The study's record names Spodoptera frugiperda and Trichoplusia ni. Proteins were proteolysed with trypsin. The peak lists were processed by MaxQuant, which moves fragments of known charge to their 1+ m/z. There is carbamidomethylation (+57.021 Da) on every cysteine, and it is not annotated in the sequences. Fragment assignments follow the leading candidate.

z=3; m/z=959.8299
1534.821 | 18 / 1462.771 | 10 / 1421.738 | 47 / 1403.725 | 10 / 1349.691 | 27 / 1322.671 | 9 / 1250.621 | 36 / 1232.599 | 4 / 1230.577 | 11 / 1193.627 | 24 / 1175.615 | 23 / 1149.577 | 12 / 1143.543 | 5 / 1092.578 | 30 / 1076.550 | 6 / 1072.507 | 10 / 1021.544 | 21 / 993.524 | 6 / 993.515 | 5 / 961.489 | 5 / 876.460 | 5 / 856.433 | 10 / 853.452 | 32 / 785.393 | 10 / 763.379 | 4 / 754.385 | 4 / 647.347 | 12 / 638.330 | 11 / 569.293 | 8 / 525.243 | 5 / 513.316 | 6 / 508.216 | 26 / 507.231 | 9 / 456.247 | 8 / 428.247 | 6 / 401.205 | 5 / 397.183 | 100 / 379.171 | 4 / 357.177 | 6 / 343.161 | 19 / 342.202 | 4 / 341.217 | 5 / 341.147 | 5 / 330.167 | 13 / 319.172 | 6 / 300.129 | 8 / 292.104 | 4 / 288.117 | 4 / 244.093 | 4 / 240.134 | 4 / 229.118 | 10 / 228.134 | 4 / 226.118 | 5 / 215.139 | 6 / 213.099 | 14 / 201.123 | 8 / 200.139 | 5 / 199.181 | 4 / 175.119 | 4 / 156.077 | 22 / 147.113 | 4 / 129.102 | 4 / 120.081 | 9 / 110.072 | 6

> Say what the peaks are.
y1 at 156.077, y2 at 213.099, y3 at 300.129, y4 at 397.183, y5 at 525.243, y6 at 638.330, y7 at 785.393, y8 at 856.433, y10 at 1072.507, y11 at 1143.543, y12 at 1230.577, b5 at 513.316, b8 at 853.452, b10 at 1021.544, b11 at 1092.578, b12 at 1193.627, b14 at 1421.738, b15 at 1534.821, y4-18 at 379.171, y5-18 at 507.231, y5-17 at 508.216, b3-18 at 226.118, b12-18 at 1175.615, b14-18 at 1403.725, int. IS at 201.123, int. TL at 215.139, int. LD at 229.118, int. PAA at 240.134, int. QD at 244.093, int. ASE at 288.117, int. TLD at 330.167, int. PQD at 341.147, int. LDL at 342.202, int. ATLD at 401.205, int. PAATLD at 569.293, H immonium at 110.072, F immonium at 120.081

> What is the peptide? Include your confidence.
VSGLRPQDPAATLDLISASEAFLQPSGH
Match confidence: 0.99
Could also be: none in contention

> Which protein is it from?
Talin-1 (LOC118280010, A0A9R0F135, Spodoptera frugiperda), residues 991 to 1018 (other genes whose proteins hold it: 1).

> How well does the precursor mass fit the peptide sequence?
+0.4 ppm, based on a calculated m/z of 959.8296.

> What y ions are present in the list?
y1, y2, y3, y4, y5, y6, y7, y8, y10, y11 and y12.